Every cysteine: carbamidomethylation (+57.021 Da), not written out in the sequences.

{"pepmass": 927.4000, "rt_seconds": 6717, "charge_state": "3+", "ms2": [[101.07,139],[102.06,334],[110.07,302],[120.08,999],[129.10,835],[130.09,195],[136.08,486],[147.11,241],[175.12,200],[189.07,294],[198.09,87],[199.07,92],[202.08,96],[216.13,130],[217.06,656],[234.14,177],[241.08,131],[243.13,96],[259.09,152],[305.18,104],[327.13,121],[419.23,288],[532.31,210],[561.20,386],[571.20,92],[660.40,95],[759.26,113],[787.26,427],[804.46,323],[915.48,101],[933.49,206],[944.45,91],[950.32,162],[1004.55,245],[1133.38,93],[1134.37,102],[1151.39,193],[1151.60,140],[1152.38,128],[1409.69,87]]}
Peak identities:
102.06	immonium E
120.08	immonium F
129.10	y1-H2O
130.09	y1-NH3
136.08	immonium Y
147.11	y1
202.08	internal SN
216.13	y2-H2O
234.14	y2
241.08	internal EE-H2O
243.13	internal IE
259.09	internal EE
305.18	y3
419.23	y4
532.31	y5
660.40	y6
804.46	y8
915.48	y9-H2O
933.49	y9
1004.55	y10
1151.60	y11
1409.69	y13
Peptide candidates:
* [Carbamyl]-TMEDMNEYSNIEEFAEGSKINASK (confidence 90%)
Mods: carbamylation on the N-terminus
Elemental formula: C115H178N30O46S2
Theoretical neutral mass: 2779.1953 Da
Precursor error: -6.2 ppm
Matched intensity: 61%
Backbone bonds with an ion: 11 of 23
Protein's organism: Homo sapiens
Order taken from the database: T1-I11, G17-S18

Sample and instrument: Sampled organism(s): Homo sapiens. Recorded for this sample: material: peripheral blood mononuclear cells; treatment: untreated control; extract: nuclear proteins; method: Q Exactive LC-MS/MS. The technique used to fragment the peptides was HCD.